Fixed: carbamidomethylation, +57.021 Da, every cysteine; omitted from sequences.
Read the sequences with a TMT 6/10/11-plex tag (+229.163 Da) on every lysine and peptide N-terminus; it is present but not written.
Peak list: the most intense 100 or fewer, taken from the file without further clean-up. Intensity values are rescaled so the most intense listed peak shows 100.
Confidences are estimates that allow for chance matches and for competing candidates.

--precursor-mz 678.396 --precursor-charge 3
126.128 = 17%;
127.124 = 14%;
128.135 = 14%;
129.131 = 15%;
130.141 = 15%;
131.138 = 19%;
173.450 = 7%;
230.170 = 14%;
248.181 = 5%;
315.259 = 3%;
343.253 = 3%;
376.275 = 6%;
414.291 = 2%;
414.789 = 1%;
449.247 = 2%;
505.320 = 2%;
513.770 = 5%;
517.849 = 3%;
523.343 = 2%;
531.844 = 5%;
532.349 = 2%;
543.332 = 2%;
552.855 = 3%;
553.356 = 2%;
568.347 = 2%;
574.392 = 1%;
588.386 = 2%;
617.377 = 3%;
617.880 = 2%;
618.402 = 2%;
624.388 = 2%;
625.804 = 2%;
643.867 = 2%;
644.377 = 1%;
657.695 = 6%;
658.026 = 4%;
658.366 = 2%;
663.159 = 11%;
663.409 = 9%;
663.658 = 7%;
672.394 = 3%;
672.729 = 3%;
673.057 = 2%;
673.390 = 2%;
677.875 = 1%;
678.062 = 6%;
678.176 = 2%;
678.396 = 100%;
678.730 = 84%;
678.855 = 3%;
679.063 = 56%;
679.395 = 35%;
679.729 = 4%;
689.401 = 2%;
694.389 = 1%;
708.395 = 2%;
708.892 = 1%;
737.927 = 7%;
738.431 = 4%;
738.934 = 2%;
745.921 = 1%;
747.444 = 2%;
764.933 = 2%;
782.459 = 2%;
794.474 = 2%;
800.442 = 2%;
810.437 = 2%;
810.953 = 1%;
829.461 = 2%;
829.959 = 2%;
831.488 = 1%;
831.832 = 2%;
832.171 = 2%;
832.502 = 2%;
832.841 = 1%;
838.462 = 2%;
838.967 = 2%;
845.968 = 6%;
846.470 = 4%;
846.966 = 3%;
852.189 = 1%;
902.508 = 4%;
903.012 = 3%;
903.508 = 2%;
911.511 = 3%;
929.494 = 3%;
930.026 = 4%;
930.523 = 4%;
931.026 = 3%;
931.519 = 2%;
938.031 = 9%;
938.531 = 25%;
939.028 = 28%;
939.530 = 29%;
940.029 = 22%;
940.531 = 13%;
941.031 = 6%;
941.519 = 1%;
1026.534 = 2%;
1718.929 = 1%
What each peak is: p³⁺ 678.396, p³⁺ isotope 678.730, p³⁺ 2nd isotope 679.063, p³⁺ 3rd isotope 679.395, tag reporter 131.138, tag reporter 126.128, tag reporter 130.141, tag reporter 129.131, tag reporter 128.135, whole tag 230.170, tag reporter 127.124, y10²⁺ 845.968, y1 376.275, y10²⁺ isotope 846.470, b1 343.253, p-H2O³⁺ 672.394, b6 929.494, p-H2O³⁺ isotope 672.729, a1 315.259, y5²⁺ 552.855, y6²⁺ 617.377, y10²⁺ 2nd isotope 846.966, y3 618.402, b2 414.291, b10²⁺ 829.461, b8²⁺ 708.395, b3 543.332, y4 747.444, b5 800.442, y5²⁺ isotope 553.356, y2 505.320, y9²⁺ 810.437, y6²⁺ isotope 617.880, b9²⁺ 764.933, b10²⁺ isotope 829.959, b7²⁺ 643.867, y8²⁺ 745.921, b8²⁺ isotope 708.892
Proposed sequence: LAEQEEKELEK - high, 99%
PTMs: only the fixed ones
Formula: C81[13C]12H156N17[15N]3O29
Calculated monoisotopic mass: 2032.1661 Da
Intensity explained: 61%
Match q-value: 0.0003
Order not fixed by the main ion series: Q4-E5

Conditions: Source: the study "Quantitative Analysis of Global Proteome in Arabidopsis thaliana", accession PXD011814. Species: Arabidopsis thaliana. Sample details: material: seedling. Protease for the digest: trypsin. Instrument: Q Exactive, HCD.